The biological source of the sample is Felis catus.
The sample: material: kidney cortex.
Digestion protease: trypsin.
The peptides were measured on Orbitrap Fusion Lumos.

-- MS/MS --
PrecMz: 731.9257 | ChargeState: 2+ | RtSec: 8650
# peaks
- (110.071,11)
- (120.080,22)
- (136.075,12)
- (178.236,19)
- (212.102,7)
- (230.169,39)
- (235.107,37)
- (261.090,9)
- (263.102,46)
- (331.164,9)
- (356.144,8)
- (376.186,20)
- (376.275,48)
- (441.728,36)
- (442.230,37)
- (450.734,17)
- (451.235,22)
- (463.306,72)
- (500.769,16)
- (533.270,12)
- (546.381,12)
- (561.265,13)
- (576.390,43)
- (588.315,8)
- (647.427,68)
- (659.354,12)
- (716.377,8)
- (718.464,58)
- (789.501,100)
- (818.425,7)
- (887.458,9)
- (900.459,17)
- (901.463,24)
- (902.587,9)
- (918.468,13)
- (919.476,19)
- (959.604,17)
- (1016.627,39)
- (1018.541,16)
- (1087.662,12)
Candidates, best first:
  DFLAGGIAAAISK(tmt)	high
Precursor mass error: -1.8 ppm | Measured neutral mass: 1461.837 Da
Ions assigned:
  120.080 F immonium
  230.169 tag ion
  235.107 a2
  263.102 b2
  376.186 b3
  376.275 y1
  463.306 y2
  533.270 a6
  561.265 b6
  576.390 y3
  647.427 y4
  718.464 y5
  789.501 y6
  887.458 b10
  902.587 y7
  959.604 y8
  1016.627 y9
  1087.662 y10